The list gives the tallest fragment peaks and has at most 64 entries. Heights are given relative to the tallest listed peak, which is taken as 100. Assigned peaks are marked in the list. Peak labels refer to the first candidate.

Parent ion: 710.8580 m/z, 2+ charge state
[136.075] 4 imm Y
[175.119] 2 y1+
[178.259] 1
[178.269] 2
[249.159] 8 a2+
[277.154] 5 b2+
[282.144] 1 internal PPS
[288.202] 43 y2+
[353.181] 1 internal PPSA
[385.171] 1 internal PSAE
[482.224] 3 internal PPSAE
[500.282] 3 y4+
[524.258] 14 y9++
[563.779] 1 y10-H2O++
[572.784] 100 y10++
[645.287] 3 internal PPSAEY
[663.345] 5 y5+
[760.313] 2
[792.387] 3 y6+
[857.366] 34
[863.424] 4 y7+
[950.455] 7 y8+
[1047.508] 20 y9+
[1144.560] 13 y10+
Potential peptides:
- LYPPSAEYPDLR | almost certain
Modifications: none
Molecular formula: C66H97N15O20
Error: -1.4 ppm
Cleavages seen: 9 of 11
Order taken from the database: L1-Y2, P9-D10

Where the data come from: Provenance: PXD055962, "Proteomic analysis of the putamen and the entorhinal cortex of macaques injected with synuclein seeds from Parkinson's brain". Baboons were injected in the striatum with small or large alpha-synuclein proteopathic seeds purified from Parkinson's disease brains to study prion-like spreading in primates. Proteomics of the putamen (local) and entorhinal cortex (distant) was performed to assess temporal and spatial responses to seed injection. Recorded for this sample: organism: Papio (baboon). The sample was digested using trypsin. Instrument: Orbitrap Fusion Lumos, HCD.